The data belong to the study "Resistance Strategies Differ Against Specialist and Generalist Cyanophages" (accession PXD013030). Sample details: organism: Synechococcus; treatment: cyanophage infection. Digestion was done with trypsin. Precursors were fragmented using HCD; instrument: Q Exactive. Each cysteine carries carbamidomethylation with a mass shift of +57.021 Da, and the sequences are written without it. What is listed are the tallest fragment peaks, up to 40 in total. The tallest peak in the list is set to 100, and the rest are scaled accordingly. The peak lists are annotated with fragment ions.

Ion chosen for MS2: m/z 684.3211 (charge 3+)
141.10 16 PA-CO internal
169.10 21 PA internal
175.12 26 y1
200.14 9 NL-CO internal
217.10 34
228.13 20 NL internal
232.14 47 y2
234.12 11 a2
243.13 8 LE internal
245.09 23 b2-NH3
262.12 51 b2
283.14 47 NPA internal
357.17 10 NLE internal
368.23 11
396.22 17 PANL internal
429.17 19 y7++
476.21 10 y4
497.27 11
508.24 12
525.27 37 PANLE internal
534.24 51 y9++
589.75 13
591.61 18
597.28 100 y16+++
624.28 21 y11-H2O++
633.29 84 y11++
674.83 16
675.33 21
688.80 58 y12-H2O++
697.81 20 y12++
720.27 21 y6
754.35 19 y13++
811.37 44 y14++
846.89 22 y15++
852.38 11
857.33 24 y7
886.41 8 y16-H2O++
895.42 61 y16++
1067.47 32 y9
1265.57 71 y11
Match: FNPANLEPTPLHEDEDGR
Certainty: 99%
Could also be: -
Molecular formula: C88H131N25O32; Calculated monoisotopic mass: 2049.9392 Da; Intensity explained: 87%; Bonds covered: 12 of 17; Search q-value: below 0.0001; Neutral mass: 2049.941 Da; Order taken from the database: F1-N2, P8-T9, P10-L11, E13-D14, E15-D16